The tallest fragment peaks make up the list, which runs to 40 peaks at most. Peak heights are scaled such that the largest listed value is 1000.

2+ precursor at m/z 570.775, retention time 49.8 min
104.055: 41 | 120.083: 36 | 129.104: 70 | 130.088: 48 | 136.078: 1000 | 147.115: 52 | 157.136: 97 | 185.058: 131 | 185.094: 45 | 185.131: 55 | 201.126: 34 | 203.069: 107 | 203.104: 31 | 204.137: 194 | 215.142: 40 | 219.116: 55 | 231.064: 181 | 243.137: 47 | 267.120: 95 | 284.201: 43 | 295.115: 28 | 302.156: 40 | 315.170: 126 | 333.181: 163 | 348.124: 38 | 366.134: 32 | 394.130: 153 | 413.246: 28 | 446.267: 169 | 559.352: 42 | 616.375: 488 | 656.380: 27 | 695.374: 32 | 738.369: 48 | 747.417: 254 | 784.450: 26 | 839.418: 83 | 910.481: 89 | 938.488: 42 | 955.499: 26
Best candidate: DDYMGIIEGK (prob. 99%)
Modified residues: none
Cleavages seen: 8 of 9
Order taken from the database: none
Labelled peaks:
- imm(M), 104.055
- y1-H2O, 129.104
- y1-NH3, 130.088
- imm(Y), 136.078
- y1, 147.115
- a2, 203.069
- y2, 204.137
- internal-IE-CO, 215.142
- b2, 231.064
- internal-IE, 243.137
- internal-YM-CO, 267.120
- internal-GII, 284.201
- internal-YM, 295.115
- internal-MGI, 302.156
- y3-H2O, 315.170
- y3, 333.181
- a3, 366.134
- b3, 394.130
- internal-GIIE, 413.246
- y4, 446.267
- y5, 559.352
- y6, 616.375
- y7, 747.417
- y8, 910.481

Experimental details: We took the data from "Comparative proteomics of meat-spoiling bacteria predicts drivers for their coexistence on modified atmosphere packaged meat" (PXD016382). The sample: material: bacterial cells; medium: meat simulation medium; time: exponential growth phase. Digestion: trypsin. The spectra come from Q Exactive HF-X, and fragmentation was by HCD.